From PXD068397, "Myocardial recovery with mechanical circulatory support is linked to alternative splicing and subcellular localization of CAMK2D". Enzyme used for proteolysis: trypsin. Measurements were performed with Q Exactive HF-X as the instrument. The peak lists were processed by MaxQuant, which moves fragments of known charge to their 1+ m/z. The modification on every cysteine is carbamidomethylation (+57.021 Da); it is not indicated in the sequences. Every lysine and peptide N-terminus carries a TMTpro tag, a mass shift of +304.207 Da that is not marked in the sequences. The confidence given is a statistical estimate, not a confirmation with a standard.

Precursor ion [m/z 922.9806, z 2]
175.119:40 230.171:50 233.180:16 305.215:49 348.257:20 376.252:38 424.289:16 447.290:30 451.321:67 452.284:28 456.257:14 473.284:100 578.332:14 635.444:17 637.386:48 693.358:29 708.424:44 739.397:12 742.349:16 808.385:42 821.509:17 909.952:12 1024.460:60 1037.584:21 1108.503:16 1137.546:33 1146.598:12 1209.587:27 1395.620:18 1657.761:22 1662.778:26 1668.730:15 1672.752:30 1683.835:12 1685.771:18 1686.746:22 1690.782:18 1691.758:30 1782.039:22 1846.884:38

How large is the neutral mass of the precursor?
1843.947 Da, where the mass equals 2 times (m/z − 1.00728).

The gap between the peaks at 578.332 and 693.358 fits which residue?
For a gap of 115.026, the match is aspartate (D), with residue mass 115.027.

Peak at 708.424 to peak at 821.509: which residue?
Observed 113.085, residue mass 113.084, matched to leucine or isoleucine (L/I).

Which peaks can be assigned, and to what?
451.32 y1, 637.39 y3, 708.42 y4, 821.51 y5, 1037.58 y7, 376.25 b1, 447.29 b2, 578.33 b3, 693.36 b4, 808.39 b5, 1024.46 b7, 1137.55 b8, 348.26 a1, 305.22 whole tag

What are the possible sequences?
AAMDN(+0.98)SEIAGEK [99%]

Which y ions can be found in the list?
y1, y3, y4, y5 and y7.